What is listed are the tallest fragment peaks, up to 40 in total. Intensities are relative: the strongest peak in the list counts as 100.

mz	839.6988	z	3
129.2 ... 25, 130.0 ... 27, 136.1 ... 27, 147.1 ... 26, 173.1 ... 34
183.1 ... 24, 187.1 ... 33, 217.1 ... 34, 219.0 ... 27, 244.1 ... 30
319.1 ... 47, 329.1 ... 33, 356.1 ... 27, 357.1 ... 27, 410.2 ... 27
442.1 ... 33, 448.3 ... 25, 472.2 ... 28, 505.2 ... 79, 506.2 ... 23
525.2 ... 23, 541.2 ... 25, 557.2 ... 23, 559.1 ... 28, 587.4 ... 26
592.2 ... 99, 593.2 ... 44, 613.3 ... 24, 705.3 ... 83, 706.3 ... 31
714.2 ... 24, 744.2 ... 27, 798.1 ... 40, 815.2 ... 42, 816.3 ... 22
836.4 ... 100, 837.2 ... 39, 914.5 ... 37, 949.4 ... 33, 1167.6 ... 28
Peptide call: no confident match
Observed mass: 2516.075 Da

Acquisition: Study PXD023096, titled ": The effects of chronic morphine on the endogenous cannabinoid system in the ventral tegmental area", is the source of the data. The sample was taken from Rattus norvegicus. Experimental condition: strain: Sprague Dawley; material: ventral tegmental area tissue; extract: RIPA lysate, SDS-PAGE in-gel trypsin digest. Tandem mass spectra were obtained on Orbitrap Fusion Lumos. Low-resolution MS/MS; allow 0.5 m/z on fragment masses.